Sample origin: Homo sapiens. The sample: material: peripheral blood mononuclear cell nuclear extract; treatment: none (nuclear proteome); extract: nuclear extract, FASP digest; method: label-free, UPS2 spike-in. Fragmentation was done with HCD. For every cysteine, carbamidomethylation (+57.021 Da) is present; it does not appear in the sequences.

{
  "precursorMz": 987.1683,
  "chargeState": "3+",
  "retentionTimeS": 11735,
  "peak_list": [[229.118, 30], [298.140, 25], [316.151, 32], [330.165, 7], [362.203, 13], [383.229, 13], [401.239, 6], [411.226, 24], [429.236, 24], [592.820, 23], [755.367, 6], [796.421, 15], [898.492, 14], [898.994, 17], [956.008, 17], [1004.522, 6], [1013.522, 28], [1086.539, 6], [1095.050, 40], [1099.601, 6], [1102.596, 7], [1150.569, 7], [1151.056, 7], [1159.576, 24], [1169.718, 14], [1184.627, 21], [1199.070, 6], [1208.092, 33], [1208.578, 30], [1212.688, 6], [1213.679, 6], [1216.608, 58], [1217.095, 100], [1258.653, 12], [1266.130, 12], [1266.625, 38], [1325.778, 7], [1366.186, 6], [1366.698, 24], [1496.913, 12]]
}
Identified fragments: 362.203 -> y3 +TNK, 796.421 -> y7, 1099.601 -> y9 +FR, 1212.688 -> y10 +L, 1325.778 -> y11 +I, 898.492 -> y16++, 956.008 -> y17++ +D, 1013.522 -> y18++ +D, 1095.050 -> y19++ +Y, 1159.576 -> y20++ +E, 1216.608 -> y21++ +N, 1266.130 -> y22++ +V, 1366.186 -> y24++ +SL, 229.118 -> b2 +VE, 316.151 -> b3 +S, 429.236 -> b4 +L, 1004.522 -> y18-H2O++, 1086.539 -> y19-NH3++, 1150.569 -> y20-H2O++, 1151.056 -> y20-NH3++, 1208.092 -> y21-NH3++, 298.140 -> b3-H2O, 411.226 -> b4-H2O, 401.239 -> a4, 330.165 -> ESL internal, 898.994 -> y16++ isotope
Top hit: VESLVNEYDDNGEGIILFRPSHLTNK
Certainty: 0.99
Elemental formula: C130H203N35O44; Mass error: +3.6 ppm; Explained intensity: 60%; Species: Homo sapiens; Order taken from the database: V1-E2, N11-I15, F18-R19, P20-L23, T24-K26